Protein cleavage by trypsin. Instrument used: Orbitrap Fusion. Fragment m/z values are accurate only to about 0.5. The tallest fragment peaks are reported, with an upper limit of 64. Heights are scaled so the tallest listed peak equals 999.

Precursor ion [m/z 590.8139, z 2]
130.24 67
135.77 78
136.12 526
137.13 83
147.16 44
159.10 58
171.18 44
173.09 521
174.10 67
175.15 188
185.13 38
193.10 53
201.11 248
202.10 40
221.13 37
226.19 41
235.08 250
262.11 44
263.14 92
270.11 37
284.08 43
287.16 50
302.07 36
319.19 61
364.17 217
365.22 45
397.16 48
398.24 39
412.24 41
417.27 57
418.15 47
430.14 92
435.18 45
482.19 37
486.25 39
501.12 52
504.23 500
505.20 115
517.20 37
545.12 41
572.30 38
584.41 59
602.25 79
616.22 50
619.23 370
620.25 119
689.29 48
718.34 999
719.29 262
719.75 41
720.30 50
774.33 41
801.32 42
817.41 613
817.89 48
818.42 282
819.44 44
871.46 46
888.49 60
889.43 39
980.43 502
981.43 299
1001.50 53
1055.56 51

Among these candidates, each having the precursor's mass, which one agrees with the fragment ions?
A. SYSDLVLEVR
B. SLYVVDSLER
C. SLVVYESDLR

Result: B, SLYVVDSLER. Tally of matched b and y ions: 2 for A, 9 for B and 4 for C.

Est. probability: 0.99
Annotated peaks: 175.15 y1+; 417.27 y3+; 504.23 y4+; 619.23 y5+; 718.34 y6+; 817.41 y7+; 980.43 y8+; 201.11 b2+; 364.17 b3+; 287.16 y2-NH3+; 486.25 y4-H2O+; 602.25 y5-NH3+; 173.09 a2+; 435.18 a4+; 136.12 imm Y; 365.22 b3+ iso1; 505.20 y4+ iso1; 620.25 y5+ iso1; 719.29 y6+ iso1; 981.43 y8+ iso1